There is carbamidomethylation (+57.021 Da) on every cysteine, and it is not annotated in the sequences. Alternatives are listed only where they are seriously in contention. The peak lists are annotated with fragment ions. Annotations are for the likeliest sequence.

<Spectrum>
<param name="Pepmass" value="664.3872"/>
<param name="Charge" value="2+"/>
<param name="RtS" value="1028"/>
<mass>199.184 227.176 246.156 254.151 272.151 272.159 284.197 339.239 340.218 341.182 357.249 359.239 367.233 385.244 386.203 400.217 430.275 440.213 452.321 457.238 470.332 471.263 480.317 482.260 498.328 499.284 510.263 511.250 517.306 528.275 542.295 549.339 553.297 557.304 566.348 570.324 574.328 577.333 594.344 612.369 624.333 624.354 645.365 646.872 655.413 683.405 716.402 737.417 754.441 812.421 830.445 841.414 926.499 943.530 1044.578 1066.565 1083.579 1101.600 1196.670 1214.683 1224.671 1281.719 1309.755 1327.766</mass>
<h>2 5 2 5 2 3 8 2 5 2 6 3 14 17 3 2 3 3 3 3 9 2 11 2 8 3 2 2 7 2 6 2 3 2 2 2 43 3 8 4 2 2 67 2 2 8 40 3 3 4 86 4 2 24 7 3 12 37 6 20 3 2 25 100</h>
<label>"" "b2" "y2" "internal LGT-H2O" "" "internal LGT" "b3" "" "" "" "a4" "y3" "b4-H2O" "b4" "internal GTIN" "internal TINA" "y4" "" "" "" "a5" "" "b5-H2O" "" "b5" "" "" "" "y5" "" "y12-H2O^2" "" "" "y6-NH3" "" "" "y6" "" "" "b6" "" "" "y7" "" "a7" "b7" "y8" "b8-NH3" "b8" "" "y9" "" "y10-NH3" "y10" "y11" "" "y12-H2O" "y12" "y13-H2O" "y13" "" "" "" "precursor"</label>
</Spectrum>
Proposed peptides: {"LLGTINAAGSALAR": 0.99}
Intensity explained: 85%; Backbone bonds with an ion: 12 of 13; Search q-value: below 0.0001; Species: Akkermansia muciniphila; Precursor neutral mass: 1326.760 Da

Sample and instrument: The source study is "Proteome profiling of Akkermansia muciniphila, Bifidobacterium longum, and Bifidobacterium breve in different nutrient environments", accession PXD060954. Biological source: Akkermansia muciniphila ATCC BAA-835. Sample conditions: strain: ATCC BAA-835; treatment: monoculture; medium: BHI base medium; material: cell pellet; time: 24 h. Peptides were generated by digestion with trypsin. Instrument used: timsTOF Pro.